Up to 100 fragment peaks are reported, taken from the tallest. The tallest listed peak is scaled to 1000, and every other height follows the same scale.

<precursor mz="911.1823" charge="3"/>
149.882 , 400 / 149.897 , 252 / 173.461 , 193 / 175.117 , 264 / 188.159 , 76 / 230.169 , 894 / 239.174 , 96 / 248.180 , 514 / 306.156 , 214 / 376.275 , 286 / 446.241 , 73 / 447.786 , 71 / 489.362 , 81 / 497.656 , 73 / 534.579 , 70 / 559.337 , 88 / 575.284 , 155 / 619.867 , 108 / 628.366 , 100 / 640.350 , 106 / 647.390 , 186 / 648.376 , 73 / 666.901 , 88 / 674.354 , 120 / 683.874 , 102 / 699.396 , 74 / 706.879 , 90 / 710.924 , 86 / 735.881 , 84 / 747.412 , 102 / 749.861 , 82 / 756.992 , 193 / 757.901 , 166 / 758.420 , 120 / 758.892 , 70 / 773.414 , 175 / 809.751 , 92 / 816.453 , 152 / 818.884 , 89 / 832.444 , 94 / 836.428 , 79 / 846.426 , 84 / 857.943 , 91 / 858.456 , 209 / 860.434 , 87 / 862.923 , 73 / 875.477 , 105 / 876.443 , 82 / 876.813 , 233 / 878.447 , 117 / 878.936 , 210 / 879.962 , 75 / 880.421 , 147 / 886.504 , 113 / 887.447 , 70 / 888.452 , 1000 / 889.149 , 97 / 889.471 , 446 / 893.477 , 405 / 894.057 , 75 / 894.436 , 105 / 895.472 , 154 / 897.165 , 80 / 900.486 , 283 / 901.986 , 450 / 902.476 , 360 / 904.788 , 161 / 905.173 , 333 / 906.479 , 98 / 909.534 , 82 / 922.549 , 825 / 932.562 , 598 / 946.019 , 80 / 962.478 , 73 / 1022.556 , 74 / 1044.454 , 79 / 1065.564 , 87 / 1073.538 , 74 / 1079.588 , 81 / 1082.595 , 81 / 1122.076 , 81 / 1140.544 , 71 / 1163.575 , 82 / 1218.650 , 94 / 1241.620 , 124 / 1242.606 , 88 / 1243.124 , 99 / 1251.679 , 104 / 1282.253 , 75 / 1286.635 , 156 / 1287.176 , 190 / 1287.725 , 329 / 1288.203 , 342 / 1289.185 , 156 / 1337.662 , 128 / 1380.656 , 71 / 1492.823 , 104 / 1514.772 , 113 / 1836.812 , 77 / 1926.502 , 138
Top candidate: (+229.16)-SEEVVDPNLETK(+229.16)PSTSALK(+229.16) (strong, 90%)
Chemical formula: C111[13C]12H206N25[15N]3O40 | Monoisotopic mass: 2730.5260 Da | Precursor mass error: -0.3 ppm | Neutral mass: 2730.525 Da
Assigned peaks:
230.169: intact tag
376.275: y1
446.241: b2
489.362: y2
575.284: b3
674.354: b4
773.414: b5
888.452: b6
900.486: b12^2
905.173: parent-H2O^3
922.549: y13^2
932.562: y7
1122.076: b17^2

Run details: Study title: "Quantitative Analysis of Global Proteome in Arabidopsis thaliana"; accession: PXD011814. The material is from Arabidopsis thaliana. Experimental condition: material: seedling. Digested with trypsin. For these measurements the instrument was Q Exactive and fragmentation was done by HCD.